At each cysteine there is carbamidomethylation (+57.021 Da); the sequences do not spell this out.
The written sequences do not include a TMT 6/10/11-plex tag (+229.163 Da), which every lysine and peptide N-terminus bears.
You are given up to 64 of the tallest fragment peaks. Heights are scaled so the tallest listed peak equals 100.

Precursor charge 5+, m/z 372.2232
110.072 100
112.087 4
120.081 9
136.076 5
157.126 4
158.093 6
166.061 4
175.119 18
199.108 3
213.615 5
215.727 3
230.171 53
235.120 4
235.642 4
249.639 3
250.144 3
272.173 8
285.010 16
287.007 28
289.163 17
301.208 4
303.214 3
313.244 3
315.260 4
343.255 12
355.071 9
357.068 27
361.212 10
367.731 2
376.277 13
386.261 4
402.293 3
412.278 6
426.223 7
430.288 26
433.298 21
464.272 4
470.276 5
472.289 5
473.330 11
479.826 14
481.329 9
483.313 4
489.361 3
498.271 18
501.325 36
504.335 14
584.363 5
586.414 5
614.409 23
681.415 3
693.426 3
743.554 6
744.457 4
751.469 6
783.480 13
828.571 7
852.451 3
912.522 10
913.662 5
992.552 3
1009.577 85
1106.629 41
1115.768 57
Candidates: {"LSALHPPEKHGGR": 0.99}
Modified residues: only the fixed ones
Calculated mass: 1856.0786 Da
Error: +0.5 ppm
Explained intensity: 60%
Source protein: Signal recognition particle receptor subunit alpha (SRPRA, P08240)
Organism: Homo sapiens
Observed mass: 1856.080 Da
Annotation: 110.07 [immonium H] | 112.09 [immonium R-NH3] | 158.09 [y1-NH3+] | 175.12 [y1+] | 213.62 [y4++] | 230.17 [intact tag] | 235.12 [internal HP] | 289.16 [y3+] | 315.26 [a1+] | 343.26 [b1+] | 402.29 [a2+] | 412.28 [b2-H2O+] | 426.22 [y4+] | 430.29 [b2+] | 473.33 [a3+] | 483.31 [b3-H2O+] | 501.33 [b3+] | 584.36 [internal PEK] | 586.41 [a4+] | 614.41 [b4+] | 681.42 [internal PPEK] | 751.47 [b5+] | 783.48 [y5+] | 912.52 [y6+] | 992.55 [y7-NH3+] | 1009.58 [y7+] | 1106.63 [y8+]

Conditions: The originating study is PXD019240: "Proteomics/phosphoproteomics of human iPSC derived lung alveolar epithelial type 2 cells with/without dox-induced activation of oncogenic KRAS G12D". The sample comes from Homo sapiens. Experimental condition: strain: iPSC line with NKX2-1 GFP and SFTPC tdTomato reporters; material: iPSC-derived alveolar epithelial type 2 cells; genotype: doxycycline-inducible KRAS G12D in AAVS1; extract: whole proteome; tmt mix: doxycycline vs vehicle. The digesting enzyme was trypsin. Source instrument: Q Exactive HF-X. Fragment m/z values are singly charged equivalents where a charge could be assigned, and as recorded otherwise.